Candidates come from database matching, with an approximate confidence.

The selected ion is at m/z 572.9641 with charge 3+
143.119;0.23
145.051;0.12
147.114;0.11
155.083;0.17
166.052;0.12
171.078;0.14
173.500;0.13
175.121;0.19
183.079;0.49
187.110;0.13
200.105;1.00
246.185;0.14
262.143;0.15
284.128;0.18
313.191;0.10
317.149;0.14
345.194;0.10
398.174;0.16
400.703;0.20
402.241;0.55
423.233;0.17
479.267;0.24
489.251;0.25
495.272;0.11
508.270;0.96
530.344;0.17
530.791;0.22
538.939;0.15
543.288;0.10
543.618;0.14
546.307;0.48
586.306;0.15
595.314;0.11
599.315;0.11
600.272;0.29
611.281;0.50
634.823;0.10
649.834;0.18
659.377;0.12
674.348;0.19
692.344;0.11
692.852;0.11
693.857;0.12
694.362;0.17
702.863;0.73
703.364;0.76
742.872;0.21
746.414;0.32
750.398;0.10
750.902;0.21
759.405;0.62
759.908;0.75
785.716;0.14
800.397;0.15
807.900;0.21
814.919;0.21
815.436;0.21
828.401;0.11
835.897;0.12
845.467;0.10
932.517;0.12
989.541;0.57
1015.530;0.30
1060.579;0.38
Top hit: AQLGGTEAGK[+58.0055]SEKPGTK
Assignment confidence: 75%
Other possibilities: none close
Precursor neutral mass: 1715.870 Da
Fragment matches: y1 at 147.114, b2-NH3 at 183.079, b2 at 200.105, b3 at 313.191, y4 at 402.241, y9^2 at 495.272, y5 at 530.344, y10^2 at 530.791, y11-H2O^2 at 586.306, y11^2 at 595.314, y6 at 659.377, y13^2 at 674.348, y14-H2O^2 at 693.857, y14-H2O^2 13C at 694.362, y14^2 at 702.863, y14^2 13C at 703.364, y7 at 746.414, y15-H2O^2 at 750.398, y15^2 at 759.405, y15^2 13C at 759.908, y16-NH3^2 at 814.919, y8 at 932.517, y9 at 989.541, y10 at 1060.579

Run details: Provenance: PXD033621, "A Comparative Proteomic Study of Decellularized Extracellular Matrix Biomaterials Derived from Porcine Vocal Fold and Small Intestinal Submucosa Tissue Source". The origin of the sample is Sus scrofa. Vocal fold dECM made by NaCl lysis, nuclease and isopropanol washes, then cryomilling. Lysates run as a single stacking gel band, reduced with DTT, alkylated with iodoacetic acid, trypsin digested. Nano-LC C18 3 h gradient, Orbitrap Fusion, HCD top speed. Recorded for this sample: material: small intestinal submucosa; treatment: decellularized (commercial). Digestion enzyme: trypsin. Source instrument: Orbitrap Fusion.